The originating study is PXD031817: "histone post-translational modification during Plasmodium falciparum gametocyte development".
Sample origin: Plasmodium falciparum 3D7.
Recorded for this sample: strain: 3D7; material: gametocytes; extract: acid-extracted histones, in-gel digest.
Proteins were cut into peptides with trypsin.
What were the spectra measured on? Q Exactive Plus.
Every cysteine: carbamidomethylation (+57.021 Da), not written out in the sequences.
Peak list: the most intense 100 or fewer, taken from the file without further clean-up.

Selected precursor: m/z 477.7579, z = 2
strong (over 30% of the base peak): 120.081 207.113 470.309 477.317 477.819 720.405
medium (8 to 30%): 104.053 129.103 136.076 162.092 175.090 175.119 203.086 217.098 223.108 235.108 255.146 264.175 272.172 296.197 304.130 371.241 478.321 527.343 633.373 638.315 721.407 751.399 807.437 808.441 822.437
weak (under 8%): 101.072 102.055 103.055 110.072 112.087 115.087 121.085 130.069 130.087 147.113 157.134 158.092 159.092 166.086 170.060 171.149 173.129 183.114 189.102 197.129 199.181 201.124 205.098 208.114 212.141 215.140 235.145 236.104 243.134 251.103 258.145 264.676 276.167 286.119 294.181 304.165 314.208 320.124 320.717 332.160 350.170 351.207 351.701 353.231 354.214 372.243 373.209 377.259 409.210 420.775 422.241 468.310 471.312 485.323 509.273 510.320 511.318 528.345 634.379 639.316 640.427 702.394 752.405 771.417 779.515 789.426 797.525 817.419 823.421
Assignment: FSSYVVPR
Confidence: 99%
Modified residues: none
Chemical formula: C45H67N11O12
Monoisotopic mass: 953.4971 Da
Bonds covered: 7 of 7
Protein: V-type proton ATPase subunit C (PF3D7_0106100, Q8I280)
Taxon: Plasmodium falciparum
Residues the ladder does not order: none
Assigned peaks:
  120.081 Imm-F
  720.405 y(6)
  470.309 y(4)
  207.113 a(2)
  807.437 y(7)
  371.241 y(3)
  175.119 y(1)
  633.373 y(5)
  296.197 internal VVP
  721.407 y(6) 13C
  272.172 y(2)
  136.076 Imm-Y
  255.146 y(2)-NH3
  223.108 internal SY-CO
  808.441 y(7) 13C
  217.098 b(2)-H2O
  235.108 b(2)
  304.130 b(3)-H2O
  471.312 y(4) 13C
  121.085 Imm-F 13C
  251.103 internal SY
  634.379 y(5) 13C
  372.243 y(3) 13C
  350.170 internal SYV
  112.087 Imm-R-NH3
  332.160 internal SYV-H2O
  351.701 y(6)-H2O²⁺
  353.231 y(3)-H2O
  158.092 y(1)-NH3
  354.214 y(3)-NH3
  702.394 y(6)-H2O
  208.114 a(2) 13C
  789.426 y(7)-H2O
  197.129 internal VP